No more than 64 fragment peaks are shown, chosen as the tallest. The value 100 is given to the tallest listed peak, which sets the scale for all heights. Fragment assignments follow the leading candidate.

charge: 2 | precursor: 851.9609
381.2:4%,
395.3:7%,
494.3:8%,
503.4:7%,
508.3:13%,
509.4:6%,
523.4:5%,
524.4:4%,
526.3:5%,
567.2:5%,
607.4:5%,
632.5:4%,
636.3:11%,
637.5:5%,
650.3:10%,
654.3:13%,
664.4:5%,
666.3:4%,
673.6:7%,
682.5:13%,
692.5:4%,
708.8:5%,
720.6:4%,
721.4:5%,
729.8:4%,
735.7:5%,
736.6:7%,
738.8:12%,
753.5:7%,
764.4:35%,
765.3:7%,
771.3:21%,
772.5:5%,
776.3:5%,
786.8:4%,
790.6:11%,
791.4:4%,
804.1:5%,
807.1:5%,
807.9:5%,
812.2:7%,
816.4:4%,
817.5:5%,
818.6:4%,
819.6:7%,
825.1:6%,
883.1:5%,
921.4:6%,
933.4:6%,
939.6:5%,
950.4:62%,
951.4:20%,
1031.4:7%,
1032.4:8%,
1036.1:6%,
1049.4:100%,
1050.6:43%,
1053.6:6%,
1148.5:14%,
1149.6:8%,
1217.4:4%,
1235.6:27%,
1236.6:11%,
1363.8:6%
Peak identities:
y4 503.4
y5 650.3
y6 764.4
y8 950.4
y9 1049.4
y10 1148.5
y11 1235.6
y12 1363.8
y12^2+ 682.5
y13^2+ 738.8
b6 654.3
b7 753.5
b9 939.6
b10 1053.6
y8-NH3 933.4
y9-H2O 1031.4
y9-NH3 1032.4
b6-H2O 636.3
b9-H2O 921.4
y6 M+1 765.3
y8 M+1 951.4
y9 M+1 1050.6
y10 M+1 1149.6
y11 M+1 1236.6
Putative peptide: LLLQSVVDANM(ox)NTLR
Confidence: high, 99%
Mods: oxidation on M11
Cleavages seen: 9 of 14
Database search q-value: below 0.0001
Protein's organism: Homo sapiens
Order not fixed by the main ion series: D8-A9, N12-R15

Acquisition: The sample derives from Homo sapiens. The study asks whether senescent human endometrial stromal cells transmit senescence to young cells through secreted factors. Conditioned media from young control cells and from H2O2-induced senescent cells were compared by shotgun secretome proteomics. The sample: strain: endometrial stromal cells from menstrual blood; material: conditioned medium (secretome); treatment: sublethal H2O2 oxidative stress (senescent); time: 7 days after oxidative stress; medium: serum-free DMEM/F12, 16 h conditioning. Proteolysis: trypsin. Note that the instrument was LTQ Orbitrap Velos. The fragment scans are low resolution (about ±0.5 m/z).